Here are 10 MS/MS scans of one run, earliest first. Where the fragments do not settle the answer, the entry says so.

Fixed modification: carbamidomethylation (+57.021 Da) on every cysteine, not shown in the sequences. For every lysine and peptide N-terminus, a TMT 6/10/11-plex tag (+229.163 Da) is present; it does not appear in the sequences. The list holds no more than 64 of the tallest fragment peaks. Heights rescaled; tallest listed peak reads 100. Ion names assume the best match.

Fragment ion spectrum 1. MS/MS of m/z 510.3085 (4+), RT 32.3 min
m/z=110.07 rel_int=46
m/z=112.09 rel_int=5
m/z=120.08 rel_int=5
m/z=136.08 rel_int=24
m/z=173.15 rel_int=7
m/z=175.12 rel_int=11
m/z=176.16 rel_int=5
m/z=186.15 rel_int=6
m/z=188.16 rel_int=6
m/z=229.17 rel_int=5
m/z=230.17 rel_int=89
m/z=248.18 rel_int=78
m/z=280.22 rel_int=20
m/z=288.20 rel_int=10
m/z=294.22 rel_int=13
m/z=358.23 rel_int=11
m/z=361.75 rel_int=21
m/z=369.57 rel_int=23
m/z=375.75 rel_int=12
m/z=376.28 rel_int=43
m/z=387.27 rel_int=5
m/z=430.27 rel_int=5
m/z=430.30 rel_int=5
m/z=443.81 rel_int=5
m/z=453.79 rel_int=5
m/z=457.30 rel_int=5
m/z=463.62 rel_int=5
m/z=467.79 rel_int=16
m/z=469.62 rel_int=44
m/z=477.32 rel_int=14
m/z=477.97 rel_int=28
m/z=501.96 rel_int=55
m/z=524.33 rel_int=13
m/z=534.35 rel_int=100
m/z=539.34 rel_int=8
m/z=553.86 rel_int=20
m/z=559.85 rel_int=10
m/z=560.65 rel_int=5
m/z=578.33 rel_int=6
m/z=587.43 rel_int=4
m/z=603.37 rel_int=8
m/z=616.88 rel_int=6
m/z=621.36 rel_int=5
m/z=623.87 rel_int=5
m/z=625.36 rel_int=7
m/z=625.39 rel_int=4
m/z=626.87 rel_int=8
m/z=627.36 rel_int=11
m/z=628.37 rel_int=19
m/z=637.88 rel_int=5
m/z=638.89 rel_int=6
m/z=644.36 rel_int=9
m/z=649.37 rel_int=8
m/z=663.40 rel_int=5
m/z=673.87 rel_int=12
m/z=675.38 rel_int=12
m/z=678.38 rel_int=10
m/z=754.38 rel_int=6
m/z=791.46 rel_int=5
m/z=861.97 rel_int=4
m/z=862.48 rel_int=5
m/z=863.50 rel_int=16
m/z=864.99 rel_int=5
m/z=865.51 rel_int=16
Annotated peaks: 376.28 (y1 +K); 477.32 (y2 +T); 534.35 (y3 +G); 649.37 (y4 +N[+0.9840]); 644.36 (y10(2+)); 587.43 (b1 +K); 294.22 (b1(2+)); 375.75 (b2(2+) +Y); 467.79 (b4(2+) +PS); 524.33 (b5(2+) +L); 559.85 (b6(2+) +A); 616.88 (b7(2+) +N); 463.62 (b8(3+) +R); 501.96 (b9(3+) +N[+0.9840]); 112.09 (immonium R-NH3); 136.08 (immonium Y); 230.17 (whole tag)
Top hit: KYPSLANRN[+0.9840]GTK picked at isotope +1 (prob. 0.90)
PTMs: deamidation on N9
Theoretical neutral mass: 2036.1987 Da
Taxon: Mus musculus
Order taken from the database: P3-S4

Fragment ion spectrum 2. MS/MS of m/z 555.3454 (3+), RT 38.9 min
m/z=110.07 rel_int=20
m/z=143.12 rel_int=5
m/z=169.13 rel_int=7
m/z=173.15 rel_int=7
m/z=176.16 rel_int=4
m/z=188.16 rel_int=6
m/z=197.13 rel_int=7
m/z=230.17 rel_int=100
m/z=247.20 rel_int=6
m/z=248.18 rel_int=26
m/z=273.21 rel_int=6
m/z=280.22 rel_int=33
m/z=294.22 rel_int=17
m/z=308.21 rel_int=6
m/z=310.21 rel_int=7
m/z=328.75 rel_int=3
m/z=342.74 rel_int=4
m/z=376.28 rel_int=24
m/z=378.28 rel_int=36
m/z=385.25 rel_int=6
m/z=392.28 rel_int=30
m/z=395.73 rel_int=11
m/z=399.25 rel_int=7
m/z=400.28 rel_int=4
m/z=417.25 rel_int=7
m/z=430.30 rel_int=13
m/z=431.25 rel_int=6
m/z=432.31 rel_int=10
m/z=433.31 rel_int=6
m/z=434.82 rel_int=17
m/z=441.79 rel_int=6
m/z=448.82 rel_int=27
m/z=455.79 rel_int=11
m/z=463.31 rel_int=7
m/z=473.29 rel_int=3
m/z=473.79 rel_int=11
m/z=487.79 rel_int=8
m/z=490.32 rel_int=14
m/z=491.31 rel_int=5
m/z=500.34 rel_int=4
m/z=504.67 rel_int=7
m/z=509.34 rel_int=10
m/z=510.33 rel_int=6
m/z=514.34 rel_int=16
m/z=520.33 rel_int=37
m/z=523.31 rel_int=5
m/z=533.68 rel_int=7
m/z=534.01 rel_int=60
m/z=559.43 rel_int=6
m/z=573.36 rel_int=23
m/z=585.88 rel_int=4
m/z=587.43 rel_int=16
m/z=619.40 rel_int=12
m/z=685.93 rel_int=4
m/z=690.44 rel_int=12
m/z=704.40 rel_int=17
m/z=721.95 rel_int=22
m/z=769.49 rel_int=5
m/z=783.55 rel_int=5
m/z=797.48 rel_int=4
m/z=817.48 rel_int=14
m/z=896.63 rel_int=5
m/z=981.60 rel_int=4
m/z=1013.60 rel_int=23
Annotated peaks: 376.28 (y1 +K); 490.32 (y2 +N); 587.43 (b1 +K); 294.22 (b1(2+)); 342.74 (b2(2+) +P); 783.55 (b3 +V); 392.28 (b3(2+)); 896.63 (b4 +L); 448.82 (b4(2+)); 514.34 (b5(2+) +M); 473.29 (y2-NH3); 573.36 (y3-CH4SO); 704.40 (y4-CH4SO); 817.48 (y5-CH4SO); 1013.60 (y7-CH4SO); 559.43 (a1); 534.01 (prec-CH4SO(3+)); 230.17 (whole tag)
Top hit: KPVLMM[+15.9949]NK (prob. 0.90); KPVLM[+15.9949]MNK (prob. 0.05)
PTMs: oxidation on M6
Theoretical neutral mass: 1663.0133 Da
Taxon: Mus musculus
Order taken from the database: none

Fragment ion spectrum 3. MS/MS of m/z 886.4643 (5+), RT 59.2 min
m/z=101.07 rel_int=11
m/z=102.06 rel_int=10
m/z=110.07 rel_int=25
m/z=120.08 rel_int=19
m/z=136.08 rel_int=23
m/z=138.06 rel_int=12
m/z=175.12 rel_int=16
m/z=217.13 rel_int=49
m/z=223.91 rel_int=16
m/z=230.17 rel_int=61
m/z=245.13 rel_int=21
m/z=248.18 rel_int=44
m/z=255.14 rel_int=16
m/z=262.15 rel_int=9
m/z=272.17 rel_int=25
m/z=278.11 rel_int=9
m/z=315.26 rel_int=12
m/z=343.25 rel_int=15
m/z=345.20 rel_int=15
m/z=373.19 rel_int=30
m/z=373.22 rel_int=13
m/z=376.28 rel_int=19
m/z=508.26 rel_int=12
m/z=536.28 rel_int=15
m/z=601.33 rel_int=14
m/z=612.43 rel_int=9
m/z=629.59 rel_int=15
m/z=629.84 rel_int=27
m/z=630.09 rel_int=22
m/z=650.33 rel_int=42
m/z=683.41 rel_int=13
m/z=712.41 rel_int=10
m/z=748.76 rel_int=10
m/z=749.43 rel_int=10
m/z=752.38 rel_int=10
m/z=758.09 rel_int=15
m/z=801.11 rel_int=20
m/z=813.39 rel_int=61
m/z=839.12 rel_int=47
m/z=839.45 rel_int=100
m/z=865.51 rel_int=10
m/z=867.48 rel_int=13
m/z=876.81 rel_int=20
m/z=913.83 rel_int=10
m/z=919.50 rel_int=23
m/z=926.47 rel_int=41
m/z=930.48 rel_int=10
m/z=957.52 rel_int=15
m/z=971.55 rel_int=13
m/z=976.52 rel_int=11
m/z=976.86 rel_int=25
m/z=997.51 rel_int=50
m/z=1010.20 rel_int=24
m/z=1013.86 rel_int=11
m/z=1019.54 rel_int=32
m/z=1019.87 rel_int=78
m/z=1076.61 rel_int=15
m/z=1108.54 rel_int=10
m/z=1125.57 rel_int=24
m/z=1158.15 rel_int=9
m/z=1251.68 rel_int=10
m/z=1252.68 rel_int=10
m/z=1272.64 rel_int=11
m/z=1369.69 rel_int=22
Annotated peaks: 175.12 (y1 +R); 272.17 (y2 +P); 373.22 (y3 +T); 536.28 (y4 +Y); 650.33 (y5 +N); 813.39 (y6 +Y); 926.47 (y7 +L); 997.51 (y8 +A); 1125.57 (y9 +Q); 1272.64 (y10 +F); 1369.69 (y11 +P); 343.25 (b1 +I); 683.41 (b8(2+)); 712.41 (b15(3+)); 758.09 (b16(3+) +H); 801.11 (b17(3+) +E); 839.12 (b18(3+) +N); 876.81 (b19(3+) +I); 919.50 (b20(3+) +Q); 957.52 (b22(3+) +GG); 976.52 (b23(3+) +G); 1019.54 (b24(3+) +E); 255.14 (y2-NH3); 1108.54 (y9-NH3); 865.51 (b11-NH3(2+)); 315.26 (a1); 217.13 (internal PF-CO); 245.13 (internal PF); 278.11 (internal YN); 373.19 (internal PFQ); 101.07 (immonium Q); 102.06 (immonium E); 110.07 (immonium H); 120.08 (immonium F); 136.08 (immonium Y); 230.17 (whole tag); 839.45 (b18(3+) 13C); 976.86 (b23(3+) 13C); 1019.87 (b24(3+) 13C)
Top hit: IYTLSSNKPQRPGFSHENIQGGGEPFQALYNYTPR picked at isotope +3 (prob. 0.90); IYTLSSNKPQRPGFSHEN[+0.9840]IQGGGEPFQALYNYTPR picked at isotope +2 (prob. 0.05)
PTMs: only the fixed ones
Theoretical neutral mass: 4424.2708 Da
Taxon: Mus musculus
Order taken from the database: Y2-K8, P9-S15

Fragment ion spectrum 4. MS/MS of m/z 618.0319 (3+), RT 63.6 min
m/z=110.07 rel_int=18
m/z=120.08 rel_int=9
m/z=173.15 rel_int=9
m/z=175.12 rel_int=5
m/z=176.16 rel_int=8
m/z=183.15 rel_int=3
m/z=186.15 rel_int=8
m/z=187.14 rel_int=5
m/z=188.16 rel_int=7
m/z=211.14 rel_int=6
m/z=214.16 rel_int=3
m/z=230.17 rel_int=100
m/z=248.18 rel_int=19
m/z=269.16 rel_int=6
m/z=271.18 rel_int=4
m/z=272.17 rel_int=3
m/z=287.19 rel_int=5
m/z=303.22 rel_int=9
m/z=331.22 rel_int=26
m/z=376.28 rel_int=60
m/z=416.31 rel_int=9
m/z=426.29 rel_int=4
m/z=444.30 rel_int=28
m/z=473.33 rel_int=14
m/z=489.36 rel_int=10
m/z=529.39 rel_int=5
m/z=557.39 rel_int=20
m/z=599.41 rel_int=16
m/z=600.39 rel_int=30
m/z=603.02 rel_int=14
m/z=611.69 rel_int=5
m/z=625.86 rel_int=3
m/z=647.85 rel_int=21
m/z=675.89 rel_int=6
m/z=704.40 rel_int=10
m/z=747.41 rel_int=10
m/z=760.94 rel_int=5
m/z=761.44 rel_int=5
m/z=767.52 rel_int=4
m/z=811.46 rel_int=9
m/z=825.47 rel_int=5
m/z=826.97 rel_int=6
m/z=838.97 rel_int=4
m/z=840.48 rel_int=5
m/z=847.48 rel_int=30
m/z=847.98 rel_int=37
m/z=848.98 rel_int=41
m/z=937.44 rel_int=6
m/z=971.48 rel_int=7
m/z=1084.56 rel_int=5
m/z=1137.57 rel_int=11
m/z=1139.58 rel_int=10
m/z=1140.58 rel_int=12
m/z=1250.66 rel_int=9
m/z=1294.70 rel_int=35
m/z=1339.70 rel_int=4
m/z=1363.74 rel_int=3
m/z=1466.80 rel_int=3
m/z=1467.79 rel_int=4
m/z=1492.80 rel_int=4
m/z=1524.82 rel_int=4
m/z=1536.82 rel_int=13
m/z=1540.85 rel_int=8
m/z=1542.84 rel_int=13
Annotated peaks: no assignments
Top hit: no reliable match

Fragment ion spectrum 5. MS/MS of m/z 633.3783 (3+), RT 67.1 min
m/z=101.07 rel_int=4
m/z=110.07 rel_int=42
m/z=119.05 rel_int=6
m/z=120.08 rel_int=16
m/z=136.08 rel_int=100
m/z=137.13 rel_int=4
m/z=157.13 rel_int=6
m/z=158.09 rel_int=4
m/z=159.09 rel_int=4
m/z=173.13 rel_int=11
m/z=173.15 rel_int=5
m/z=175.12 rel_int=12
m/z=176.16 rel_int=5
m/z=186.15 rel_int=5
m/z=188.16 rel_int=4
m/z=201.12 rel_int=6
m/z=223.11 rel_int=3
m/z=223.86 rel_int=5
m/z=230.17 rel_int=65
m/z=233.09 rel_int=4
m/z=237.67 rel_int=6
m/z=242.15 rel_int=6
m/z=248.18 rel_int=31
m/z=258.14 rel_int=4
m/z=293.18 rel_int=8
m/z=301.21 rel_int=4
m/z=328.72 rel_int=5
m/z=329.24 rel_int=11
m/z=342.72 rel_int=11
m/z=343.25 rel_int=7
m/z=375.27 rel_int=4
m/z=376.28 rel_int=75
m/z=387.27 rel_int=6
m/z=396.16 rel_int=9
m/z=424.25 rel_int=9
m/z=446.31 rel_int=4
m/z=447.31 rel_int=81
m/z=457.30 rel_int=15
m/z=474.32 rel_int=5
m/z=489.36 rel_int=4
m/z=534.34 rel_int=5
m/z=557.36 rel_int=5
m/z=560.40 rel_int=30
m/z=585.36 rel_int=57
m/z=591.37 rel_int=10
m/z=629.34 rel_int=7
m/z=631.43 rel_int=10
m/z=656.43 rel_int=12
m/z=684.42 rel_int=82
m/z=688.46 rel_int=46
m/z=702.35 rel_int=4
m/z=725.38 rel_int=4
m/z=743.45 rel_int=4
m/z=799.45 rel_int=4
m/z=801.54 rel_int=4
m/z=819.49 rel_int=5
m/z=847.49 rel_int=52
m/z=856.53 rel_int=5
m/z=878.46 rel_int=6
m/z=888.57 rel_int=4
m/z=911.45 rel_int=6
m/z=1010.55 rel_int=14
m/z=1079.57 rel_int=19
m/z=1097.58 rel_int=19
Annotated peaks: 376.28 (y1 +K); 447.31 (y2 +A); 560.40 (y3 +L); 631.43 (y4 +A); 688.46 (y5 +G); 801.54 (y6 +I); 888.57 (y7 +S); 329.24 (b1 +V); 457.30 (b2 +Q); 585.36 (b3 +Q); 684.42 (b4 +V); 847.49 (b5 +Y); 1010.55 (b6 +Y); 1097.58 (b7 +S); 1079.57 (b7-H2O); 557.36 (a3); 656.43 (a4); 819.49 (a5); 173.13 (internal SI-CO); 201.12 (internal SI); 242.15 (internal IGA); 258.14 (internal SIG); 101.07 (immonium Q); 136.08 (immonium Y); 230.17 (whole tag)
Top hit: VQQVYYSIGALAK (prob. 0.99)
PTMs: only the fixed ones
Theoretical neutral mass: 1897.1079 Da
Taxon: Mus musculus
Order taken from the database: none

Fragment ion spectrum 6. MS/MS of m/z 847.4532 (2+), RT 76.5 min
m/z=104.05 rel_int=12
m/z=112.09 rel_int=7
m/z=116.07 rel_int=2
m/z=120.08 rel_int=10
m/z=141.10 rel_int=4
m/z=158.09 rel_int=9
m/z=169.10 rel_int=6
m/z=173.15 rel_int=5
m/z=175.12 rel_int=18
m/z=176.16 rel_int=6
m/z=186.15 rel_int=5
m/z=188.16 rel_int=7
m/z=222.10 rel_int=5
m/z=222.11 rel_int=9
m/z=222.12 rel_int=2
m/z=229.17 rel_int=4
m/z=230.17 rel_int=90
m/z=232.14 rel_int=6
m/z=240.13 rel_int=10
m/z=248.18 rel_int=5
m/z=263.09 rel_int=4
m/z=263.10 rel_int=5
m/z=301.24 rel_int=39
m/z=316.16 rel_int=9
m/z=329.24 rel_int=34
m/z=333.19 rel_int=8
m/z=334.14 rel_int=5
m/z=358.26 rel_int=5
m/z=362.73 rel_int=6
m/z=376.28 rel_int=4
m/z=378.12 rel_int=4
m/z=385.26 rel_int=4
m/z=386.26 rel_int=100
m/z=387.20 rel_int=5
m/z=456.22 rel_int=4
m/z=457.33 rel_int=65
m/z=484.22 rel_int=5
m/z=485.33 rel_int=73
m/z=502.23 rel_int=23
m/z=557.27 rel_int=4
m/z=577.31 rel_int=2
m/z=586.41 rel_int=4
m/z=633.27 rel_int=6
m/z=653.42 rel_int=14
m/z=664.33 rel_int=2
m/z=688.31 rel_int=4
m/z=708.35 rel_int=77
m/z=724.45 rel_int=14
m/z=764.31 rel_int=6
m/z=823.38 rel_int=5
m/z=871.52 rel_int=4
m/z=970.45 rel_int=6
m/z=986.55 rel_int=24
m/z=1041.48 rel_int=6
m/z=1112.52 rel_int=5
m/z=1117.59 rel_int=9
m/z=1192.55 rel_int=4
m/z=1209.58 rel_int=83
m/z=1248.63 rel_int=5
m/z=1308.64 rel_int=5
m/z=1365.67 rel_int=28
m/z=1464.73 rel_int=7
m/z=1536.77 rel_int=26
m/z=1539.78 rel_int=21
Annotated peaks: 175.12 (y1 +R); 232.14 (y2 +G); 333.19 (y3 +T); 577.31 (y5 +ML); 708.35 (y6 +M); 823.38 (y7 +D); 970.45 (y8 +F); 1041.48 (y9 +A); 1112.52 (y10 +A); 1209.58 (y11 +P); 1308.64 (y12 +V); 1365.67 (y13 +G); 329.24 (b1 +V); 386.26 (b2 +G); 485.33 (b3 +V); 653.42 (b5 +PA); 724.45 (b6 +A); 871.52 (b7 +F); 986.55 (b8 +D); 1117.59 (b9 +M); 1248.63 (b10 +M); 158.09 (y1-NH3); 316.16 (y3-NH3); 1192.55 (y11-NH3); 301.24 (a1); 358.26 (a2); 457.33 (a3); 141.10 (internal PA-CO); 169.10 (internal PA); 240.13 (internal PAA); 263.09 (internal MM); 263.10 (internal FD); 334.14 (internal AFD); 378.12 (internal DMM); 387.20 (internal PAAF); 502.23 (internal PAAFD); 633.27 (internal PAAFDM); 104.05 (immonium M); 112.09 (immonium R-NH3); 120.08 (immonium F); 230.17 (whole tag)
Top hit: VGVPAAFDMMLTGR (prob. 0.99)
PTMs: only the fixed ones
Theoretical neutral mass: 1692.8894 Da
Taxon: Mus musculus
Order taken from the database: none

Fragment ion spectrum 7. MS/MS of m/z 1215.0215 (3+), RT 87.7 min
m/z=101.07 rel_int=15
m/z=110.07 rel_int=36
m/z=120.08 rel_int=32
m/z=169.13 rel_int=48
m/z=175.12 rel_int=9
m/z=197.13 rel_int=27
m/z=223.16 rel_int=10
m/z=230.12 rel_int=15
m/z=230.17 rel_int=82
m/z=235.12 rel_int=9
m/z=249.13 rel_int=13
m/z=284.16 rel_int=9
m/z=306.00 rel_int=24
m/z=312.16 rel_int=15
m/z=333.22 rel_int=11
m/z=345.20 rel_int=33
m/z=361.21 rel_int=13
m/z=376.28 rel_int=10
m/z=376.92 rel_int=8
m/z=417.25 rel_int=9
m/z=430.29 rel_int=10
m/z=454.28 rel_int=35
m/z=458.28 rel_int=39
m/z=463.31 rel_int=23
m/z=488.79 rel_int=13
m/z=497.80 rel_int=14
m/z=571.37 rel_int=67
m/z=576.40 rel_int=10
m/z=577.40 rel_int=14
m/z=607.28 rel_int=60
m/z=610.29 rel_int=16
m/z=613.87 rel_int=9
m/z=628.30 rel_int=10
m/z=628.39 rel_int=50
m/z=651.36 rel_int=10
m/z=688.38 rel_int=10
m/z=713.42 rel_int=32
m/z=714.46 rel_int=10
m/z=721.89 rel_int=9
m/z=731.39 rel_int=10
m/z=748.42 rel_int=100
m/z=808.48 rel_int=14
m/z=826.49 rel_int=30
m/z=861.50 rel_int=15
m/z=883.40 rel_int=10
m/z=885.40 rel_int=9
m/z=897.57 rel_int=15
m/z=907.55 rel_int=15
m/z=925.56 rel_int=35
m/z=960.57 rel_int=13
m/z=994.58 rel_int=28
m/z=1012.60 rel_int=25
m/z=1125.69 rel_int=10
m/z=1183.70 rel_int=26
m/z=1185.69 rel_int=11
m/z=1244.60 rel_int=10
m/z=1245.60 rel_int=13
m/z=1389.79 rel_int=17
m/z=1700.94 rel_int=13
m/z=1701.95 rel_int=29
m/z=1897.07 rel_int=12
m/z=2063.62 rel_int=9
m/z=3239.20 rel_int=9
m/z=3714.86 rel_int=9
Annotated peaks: 175.12 (y1 +R); 417.25 (y3 +LE); 651.36 (y5 +PH); 748.42 (y6 +P); 861.50 (y7 +L); 960.57 (y8 +V); 1389.79 (y12); 1700.94 (y15 +PVD); 1897.07 (y17 +PV); 345.20 (b1 +D); 458.28 (b2 +L); 571.37 (b3 +L); 628.39 (b4 +G); 826.49 (b6 +PT); 925.56 (b7 +V); 1012.60 (b8 +S); 1125.69 (b9 +L); 731.39 (y6-NH3); 1183.70 (y10-H2O); 808.48 (b6-H2O); 907.55 (b7-H2O); 994.58 (b8-H2O); 430.29 (a2); 897.57 (a7); 169.13 (internal PV-CO); 197.13 (internal PV); 230.12 (internal TQ); 235.12 (internal PH); 249.13 (internal FT); 312.16 (internal PVD); 628.30 (internal PVDTSQ); 101.07 (immonium Q); 110.07 (immonium H); 120.08 (immonium F); 230.17 (whole tag); 1701.95 (y15 13C)
Top hit: DLLGPTVSLTQAAFTPVPVDTSQIVLPPHLER picked at isotope +2 (prob. 0.90)
PTMs: only the fixed ones
Theoretical neutral mass: 3640.0079 Da
Taxon: Mus musculus
Order taken from the database: P5-T6, T10-T15, P16-V17, P18-D20, T21-I24, P28-H29, L30-E31

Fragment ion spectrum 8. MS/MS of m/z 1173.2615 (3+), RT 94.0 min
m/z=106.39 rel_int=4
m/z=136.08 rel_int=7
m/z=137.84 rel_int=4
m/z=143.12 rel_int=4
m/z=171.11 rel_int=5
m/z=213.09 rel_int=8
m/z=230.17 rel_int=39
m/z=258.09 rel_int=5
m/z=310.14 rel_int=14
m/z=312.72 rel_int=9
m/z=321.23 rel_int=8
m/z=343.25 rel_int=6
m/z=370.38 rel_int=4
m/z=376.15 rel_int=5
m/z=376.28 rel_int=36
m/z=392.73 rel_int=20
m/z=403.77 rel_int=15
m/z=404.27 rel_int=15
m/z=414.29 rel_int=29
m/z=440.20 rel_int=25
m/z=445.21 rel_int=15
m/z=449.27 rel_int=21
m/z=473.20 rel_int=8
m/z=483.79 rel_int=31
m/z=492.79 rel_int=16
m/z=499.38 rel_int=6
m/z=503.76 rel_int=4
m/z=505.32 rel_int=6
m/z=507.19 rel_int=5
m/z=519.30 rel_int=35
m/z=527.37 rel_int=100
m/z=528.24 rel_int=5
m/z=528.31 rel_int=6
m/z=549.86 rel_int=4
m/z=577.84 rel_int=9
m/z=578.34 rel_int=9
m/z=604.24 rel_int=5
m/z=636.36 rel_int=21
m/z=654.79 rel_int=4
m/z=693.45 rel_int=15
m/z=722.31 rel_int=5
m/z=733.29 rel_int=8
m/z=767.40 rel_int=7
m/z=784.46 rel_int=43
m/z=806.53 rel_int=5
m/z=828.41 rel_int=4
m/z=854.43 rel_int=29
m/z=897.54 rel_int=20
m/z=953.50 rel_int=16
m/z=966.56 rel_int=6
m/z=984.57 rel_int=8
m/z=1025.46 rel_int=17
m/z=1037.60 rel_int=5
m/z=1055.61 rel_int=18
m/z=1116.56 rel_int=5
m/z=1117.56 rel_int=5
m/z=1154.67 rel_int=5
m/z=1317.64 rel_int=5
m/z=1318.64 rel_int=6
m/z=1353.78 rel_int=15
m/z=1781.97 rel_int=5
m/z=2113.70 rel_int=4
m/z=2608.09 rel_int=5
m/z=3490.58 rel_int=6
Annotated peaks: 376.28 (y1 +K); 505.32 (y2 +E); 636.36 (y3 +M); 767.40 (y4 +M); 854.43 (y5 +S); 953.50 (y6 +V); 1116.56 (y7 +Y); 1317.64 (y9 +SN); 1025.46 (y15(2+)); 343.25 (b1 +L); 414.29 (b2 +A); 527.37 (b3 +L); 784.46 (b5 +PC); 897.54 (b6 +L); 984.57 (b7 +S); 1055.61 (b8 +A); 1154.67 (b9 +V); 1353.78 (b12 +AGA); 966.56 (b7-H2O); 1037.60 (b8-H2O); 499.38 (a3); 143.12 (internal AV-CO); 171.11 (internal AV); 213.09 (internal PD); 258.09 (internal PC); 310.14 (internal PPD); 376.15 (internal PDY); 473.20 (internal PPDY); 507.19 (internal PDYM); 604.24 (internal PPDYM); 733.29 (internal PPDYME); 136.08 (immonium Y); 230.17 (whole tag); 1117.56 (y7 13C); 1318.64 (y9 13C)
Top hit: LALPCLSAVAGALPPDYMESNYVSMMEK picked at isotope +2 (prob. 0.99)
PTMs: only the fixed ones
Theoretical neutral mass: 3514.7626 Da
Taxon: Mus musculus
Order taken from the database: P4-C5, A10-A12, P14-E19, S20-N21

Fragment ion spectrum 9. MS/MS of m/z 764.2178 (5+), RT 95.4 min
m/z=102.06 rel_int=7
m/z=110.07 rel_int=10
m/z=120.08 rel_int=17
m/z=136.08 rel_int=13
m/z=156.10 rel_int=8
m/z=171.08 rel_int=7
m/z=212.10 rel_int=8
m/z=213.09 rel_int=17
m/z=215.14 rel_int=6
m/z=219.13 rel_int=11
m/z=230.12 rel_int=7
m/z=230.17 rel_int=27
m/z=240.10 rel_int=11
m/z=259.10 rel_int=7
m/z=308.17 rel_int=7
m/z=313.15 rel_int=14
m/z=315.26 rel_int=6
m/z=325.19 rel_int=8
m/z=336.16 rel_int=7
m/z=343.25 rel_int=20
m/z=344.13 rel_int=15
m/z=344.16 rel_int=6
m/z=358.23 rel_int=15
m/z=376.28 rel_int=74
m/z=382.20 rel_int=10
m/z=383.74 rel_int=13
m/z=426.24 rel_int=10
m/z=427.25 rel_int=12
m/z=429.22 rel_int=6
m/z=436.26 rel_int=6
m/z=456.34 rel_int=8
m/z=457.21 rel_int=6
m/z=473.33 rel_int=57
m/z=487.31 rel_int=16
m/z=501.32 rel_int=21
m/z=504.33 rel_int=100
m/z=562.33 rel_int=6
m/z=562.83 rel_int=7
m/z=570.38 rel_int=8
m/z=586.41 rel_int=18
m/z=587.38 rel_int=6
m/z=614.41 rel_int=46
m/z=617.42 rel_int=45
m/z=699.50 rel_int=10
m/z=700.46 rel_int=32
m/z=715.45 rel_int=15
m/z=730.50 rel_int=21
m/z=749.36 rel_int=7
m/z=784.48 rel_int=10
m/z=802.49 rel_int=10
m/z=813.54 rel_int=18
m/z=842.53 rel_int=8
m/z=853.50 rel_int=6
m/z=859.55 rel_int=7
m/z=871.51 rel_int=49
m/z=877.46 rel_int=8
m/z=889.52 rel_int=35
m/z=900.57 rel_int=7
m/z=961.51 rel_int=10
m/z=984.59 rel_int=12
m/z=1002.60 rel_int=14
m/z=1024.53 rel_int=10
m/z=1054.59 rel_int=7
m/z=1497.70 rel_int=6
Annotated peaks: 376.28 (y1 +K); 504.33 (y2 +Q); 617.42 (y3 +I); 730.50 (y4 +L); 859.55 (y5 +E); 343.25 (b1 +L); 501.32 (b3 +TG); 614.41 (b4 +L); 715.45 (b5 +T); 802.49 (b6 +S); 889.52 (b7 +S); 1002.60 (b8 +I); 487.31 (y2-NH3); 784.48 (b6-H2O); 871.51 (b7-H2O); 984.59 (b8-H2O); 315.26 (a1); 473.33 (a3); 586.41 (a4); 213.09 (internal PD); 215.14 (internal LT); 259.10 (internal SGN); 308.17 (internal LGH); 344.13 (internal PDM); 457.21 (internal IPDM); 102.06 (immonium E); 110.07 (immonium H); 120.08 (immonium F); 230.17 (whole tag)
Top hit: LTGLTSSIPDMILGHLFSQEELSGNSELIQK picked at isotope +1 (prob. 0.85); something else (prob. 0.15)
PTMs: only the fixed ones
Theoretical neutral mass: 3815.0432 Da
Taxon: Mus musculus
Order taken from the database: T2-G3, P9-S26

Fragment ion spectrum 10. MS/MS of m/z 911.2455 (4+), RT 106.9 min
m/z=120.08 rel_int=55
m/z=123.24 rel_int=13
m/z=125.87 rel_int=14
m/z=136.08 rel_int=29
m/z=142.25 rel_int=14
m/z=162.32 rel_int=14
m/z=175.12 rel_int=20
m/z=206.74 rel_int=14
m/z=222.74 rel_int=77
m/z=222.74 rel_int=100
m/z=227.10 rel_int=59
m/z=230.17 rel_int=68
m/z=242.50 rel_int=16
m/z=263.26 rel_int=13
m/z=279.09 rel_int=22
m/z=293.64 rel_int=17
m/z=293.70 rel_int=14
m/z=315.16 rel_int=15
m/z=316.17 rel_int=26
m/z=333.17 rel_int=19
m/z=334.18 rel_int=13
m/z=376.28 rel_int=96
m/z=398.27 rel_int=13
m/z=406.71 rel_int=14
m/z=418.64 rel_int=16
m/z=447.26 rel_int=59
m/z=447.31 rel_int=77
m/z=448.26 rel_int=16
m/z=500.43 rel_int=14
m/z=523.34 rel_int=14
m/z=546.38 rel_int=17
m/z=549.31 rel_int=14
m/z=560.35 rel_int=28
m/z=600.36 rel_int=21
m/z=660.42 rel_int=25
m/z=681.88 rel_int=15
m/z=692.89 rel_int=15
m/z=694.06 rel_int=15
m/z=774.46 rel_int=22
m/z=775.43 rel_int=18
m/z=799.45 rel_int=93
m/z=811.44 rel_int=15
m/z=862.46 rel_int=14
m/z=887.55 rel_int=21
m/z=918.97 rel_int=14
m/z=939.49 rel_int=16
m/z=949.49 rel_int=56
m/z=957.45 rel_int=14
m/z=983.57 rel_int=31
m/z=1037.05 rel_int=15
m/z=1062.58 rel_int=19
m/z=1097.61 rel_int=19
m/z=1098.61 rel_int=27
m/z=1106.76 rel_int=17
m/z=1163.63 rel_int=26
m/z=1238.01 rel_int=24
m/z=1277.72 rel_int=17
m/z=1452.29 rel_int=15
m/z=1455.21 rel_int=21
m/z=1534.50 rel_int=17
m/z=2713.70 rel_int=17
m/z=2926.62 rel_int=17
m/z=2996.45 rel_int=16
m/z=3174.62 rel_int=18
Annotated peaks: 175.12 (y1 +R); 775.43 (y7); 862.46 (y8 +S); 949.49 (y9 +S); 1062.58 (y10 +L); 1163.63 (y11 +T); 600.36 (b3 +IQE); 799.45 (b5 +AQ); 983.57 (b7 +LA); 1097.61 (b8 +N); 120.08 (immonium F); 230.17 (whole tag); 1098.61 (b8 13C)
Top hit: IQEAQLANPEVPLGSAEQFLLTLSSISELSAR picked at isotope +1 (prob. 0.80); IQEAQLANPEVPLGSAEQ[+0.9840]FLLTLSSISELSAR (prob. 0.05)
Taxon: Mus musculus

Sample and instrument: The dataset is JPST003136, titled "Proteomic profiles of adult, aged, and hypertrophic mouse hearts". The sample is from Mus musculus. Experimental condition: strain: C57BL/6J; material: heart left ventricle. The digesting enzyme was trypsin. Instrument: Q Exactive, HCD.